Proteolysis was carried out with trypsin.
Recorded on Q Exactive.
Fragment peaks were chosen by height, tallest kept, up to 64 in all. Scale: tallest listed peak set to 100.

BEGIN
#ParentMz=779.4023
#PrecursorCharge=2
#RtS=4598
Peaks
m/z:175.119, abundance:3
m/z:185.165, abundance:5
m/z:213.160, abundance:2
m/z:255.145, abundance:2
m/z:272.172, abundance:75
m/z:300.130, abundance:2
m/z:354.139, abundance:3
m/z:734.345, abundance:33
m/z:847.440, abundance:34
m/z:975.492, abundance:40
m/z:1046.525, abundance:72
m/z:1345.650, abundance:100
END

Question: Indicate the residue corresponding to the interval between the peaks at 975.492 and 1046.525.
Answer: The observed gap, 71.033, agrees with the residue mass of alanine (A), 71.037.

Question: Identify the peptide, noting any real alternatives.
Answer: {"IVGGNAAQLAQ[Deamidated]FDPR": 0.95}

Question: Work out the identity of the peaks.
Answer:
mz,ion
175.12,y1
185.17,a2
213.16,b2
255.15,y2-NH3
272.17,y2
300.13,GGNA internal
734.35,y6
847.44,y7
975.49,y8
1046.53,y9
1345.65,y13

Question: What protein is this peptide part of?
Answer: Glycerol-3-phosphate dehydrogenase [NAD(+)], cytoplasmic (GPD1, P21695), residues 21 to 35.

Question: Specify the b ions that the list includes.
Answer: b2.

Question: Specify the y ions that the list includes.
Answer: y1, y2, y6, y7, y8, y9 and y13.